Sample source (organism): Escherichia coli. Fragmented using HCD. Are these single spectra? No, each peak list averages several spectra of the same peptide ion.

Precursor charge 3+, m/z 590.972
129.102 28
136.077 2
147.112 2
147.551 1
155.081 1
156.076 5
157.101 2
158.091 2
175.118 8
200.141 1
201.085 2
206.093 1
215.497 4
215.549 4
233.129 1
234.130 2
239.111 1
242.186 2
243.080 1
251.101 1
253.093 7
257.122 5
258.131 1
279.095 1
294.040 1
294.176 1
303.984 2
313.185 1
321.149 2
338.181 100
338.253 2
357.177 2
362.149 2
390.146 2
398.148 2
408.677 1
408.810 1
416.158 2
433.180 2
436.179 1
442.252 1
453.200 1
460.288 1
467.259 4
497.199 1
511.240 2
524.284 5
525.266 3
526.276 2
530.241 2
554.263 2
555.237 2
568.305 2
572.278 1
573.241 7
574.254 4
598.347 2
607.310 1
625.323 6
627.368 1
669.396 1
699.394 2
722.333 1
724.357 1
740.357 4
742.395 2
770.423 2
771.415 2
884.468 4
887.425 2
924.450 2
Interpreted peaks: 156.08 [y(1)+], 234.13 [y(4)++], 239.11 [y(2)-H2O+], 242.19 [b(2)+], 257.12 [y(2)+], 467.26 [y(4)+], 524.28 [y(5)+], 598.35 [b(6)+], 607.31 [y(6)-H2O+], 625.32 [y(6)+], 699.39 [b(7)+], 722.33 [y(7)-H2O+], 740.36 [y(7)+], 770.42 [b(8)+], 771.42 [b(8)+ iso1], 884.47 [b(9)+], 887.43 [y(8)+]
Proposed peptides:
1. IKGVEATANFDTGPLTH (99%)
Mods: none; Calculated monoisotopic mass: 1769.8948 Da; Bonds covered: 11 of 16; Source protein: Vitamin B12 transporter BtuB (btuB, P06129); Residues: 481-497; Taxon: Escherichia coli; Residues the ladder does not order: I1-K2, G3-A6, P14-L15